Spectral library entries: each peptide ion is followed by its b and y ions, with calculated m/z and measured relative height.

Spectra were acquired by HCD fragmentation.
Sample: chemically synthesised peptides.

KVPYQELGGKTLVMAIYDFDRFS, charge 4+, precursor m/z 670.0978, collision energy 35
• 1133.53:6 <y9>
• 1100.61:5 <b10>
• 1062.49:9 <y8>
• 972.51:4 <b9>
• 949.41:90 <y7>
• 864.99:7 <b16^2>
• 858.47:11 <b7>
• 808.45:23 <b15^2>
• 786.34:100 <y6>
• 772.93:16 <b14^2>
• 745.39:11 <b6>
• 707.41:26 <b13^2>
• 671.31:94 <y5>
• 657.87:12 <b12^2>
• 616.35:8 <b5>
• 601.33:4 <b11^2>
• 539.30:2 <b15^3>
• 524.25:26 <y4>
• 488.29:3 <b4>
• 475.21:3 <y7^2>
• 409.22:23 <y3>
• 373.20:2 <b6^2>
• 253.12:6 <y2>
• 228.17:26 <b2>
• 106.05:9 <y1>

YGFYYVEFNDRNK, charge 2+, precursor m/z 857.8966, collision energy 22
• 1454.64:7 <b11>
• 1347.63:15 <y10>
• 1298.54:23 <b10>
• 1184.57:48 <y9>
• 1069.47:4 <b8>
• 1021.51:67 <y8>
• 922.44:100 <y7>
• 793.40:65 <y6>
• 784.84:10 <b12^2>
• 776.36:30 <y12^2>
• 747.85:48 <y11^2>
• 694.29:22 <b5>
• 674.32:50 <y10^2>
• 646.33:16 <y5>
• 592.79:11 <y9^2>
• 531.22:33 <b4>
• 511.26:4 <y8^2>
• 417.26:60 <y3>
• 368.16:46 <b3>
• 261.16:8 <y2>
• 221.09:5 <b2>
• 147.11:6 <y1>

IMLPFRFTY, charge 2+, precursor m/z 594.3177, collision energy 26
• 1074.54:7 <y8>
• 1006.55:3 <b8>
• 943.50:39 <y7>
• 830.42:100 <y6>
• 758.44:1 <b6>
• 733.37:3 <y5>
• 472.26:24 <y7^2>
• 415.71:20 <y6^2>
• 358.22:13 <b3>
• 283.13:1 <y2>
• 245.13:59 <b2>
• 182.08:3 <y1>